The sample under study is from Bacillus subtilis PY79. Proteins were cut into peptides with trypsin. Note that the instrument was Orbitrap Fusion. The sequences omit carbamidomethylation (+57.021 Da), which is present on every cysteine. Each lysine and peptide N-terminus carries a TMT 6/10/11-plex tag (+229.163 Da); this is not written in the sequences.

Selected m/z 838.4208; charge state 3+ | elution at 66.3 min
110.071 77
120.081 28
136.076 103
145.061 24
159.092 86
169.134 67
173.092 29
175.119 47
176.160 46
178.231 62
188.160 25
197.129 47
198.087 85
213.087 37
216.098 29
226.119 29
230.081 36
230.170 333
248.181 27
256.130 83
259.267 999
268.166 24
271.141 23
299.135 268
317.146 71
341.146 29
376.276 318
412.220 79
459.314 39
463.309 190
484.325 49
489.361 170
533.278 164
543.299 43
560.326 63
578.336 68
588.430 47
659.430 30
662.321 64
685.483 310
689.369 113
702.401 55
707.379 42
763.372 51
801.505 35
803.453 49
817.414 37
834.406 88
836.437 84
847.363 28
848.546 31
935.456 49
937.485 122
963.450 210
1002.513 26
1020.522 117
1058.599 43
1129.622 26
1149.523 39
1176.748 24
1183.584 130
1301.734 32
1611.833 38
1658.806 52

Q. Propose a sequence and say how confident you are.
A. TSN(+0.98)ETAEWEDGNTYPVIK
Probability correct: 0.95

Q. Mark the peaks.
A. 136.076 [immonium Y]; 159.092 [immonium W]; 230.170 [whole tag]; 376.276 [y1]; 489.361 [y2]; 533.278 [b3]; 588.430 [y3]; 662.321 [b4]; 685.483 [y4]; 763.372 [b5]; 834.406 [b6]; 848.546 [y5]; 935.456 [a7]; 963.450 [b7]; 1149.523 [b8]

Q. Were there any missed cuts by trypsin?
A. No missed cleavages.

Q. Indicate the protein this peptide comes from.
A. Large ribosomal subunit protein bL31B (rpmE2, O34967), residues 30 to 47.